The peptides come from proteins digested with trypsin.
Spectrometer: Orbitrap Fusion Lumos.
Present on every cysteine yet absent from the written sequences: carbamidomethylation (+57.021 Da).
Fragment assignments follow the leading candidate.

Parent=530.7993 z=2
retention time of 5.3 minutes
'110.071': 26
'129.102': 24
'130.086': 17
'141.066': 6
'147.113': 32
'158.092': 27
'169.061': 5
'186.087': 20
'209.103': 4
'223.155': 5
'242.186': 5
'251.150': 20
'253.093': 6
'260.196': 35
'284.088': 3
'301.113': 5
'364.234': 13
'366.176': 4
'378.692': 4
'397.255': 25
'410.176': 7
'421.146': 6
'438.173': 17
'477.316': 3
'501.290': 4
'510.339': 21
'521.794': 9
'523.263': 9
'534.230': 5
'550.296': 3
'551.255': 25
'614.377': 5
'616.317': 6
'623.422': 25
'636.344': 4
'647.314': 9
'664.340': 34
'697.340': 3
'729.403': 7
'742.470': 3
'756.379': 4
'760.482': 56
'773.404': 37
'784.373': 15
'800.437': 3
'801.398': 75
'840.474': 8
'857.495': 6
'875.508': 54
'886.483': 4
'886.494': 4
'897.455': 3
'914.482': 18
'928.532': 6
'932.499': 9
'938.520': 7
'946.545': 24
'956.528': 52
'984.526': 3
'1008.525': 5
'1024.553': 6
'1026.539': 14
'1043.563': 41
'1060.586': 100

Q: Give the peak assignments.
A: 147.113 (y1 +K), 260.196 (y2 +L), 397.255 (y3 +H), 510.339 (y4 +L), 623.422 (y5 +L), 760.482 (y6 +H), 875.508 (y7 +D), 946.545 (y8 +A), 186.087 (b2 +NA), 301.113 (b3 +D), 438.173 (b4 +H), 551.255 (b5 +L), 664.340 (b6 +L), 801.398 (b7 +H), 914.482 (b8 +L), 129.102 (y1-18), 130.086 (y1-17), 242.186 (y2-18), 857.495 (y7-18), 928.532 (y8-18), 169.061 (b2-17), 284.088 (b3-17), 421.146 (b4-17), 534.230 (b5-17), 647.314 (b6-17), 784.373 (b7-17), 897.455 (b8-17), 158.092 (a2), 410.176 (a4), 523.263 (a5), 636.344 (a6), 773.404 (a7), 886.483 (a8), 521.794 (precursor-18^2+), 1060.586 (precursor), 223.155 (internal HL-28), 251.150 (internal HL), 253.093 (internal DH), 364.234 (internal HLL), 366.176 (internal DHL), 477.316 (internal LLHL), 501.290 (internal HLLH), 110.071 (H immonium)

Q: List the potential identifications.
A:
1. NADHLLHLK (confident, 99%)

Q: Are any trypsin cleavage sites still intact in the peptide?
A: Zero.

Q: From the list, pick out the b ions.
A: b2, b3, b4, b5, b6, b7 and b8.

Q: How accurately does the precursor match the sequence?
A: Taking 530.7985 as the calculated m/z, the error equals +1.4 ppm.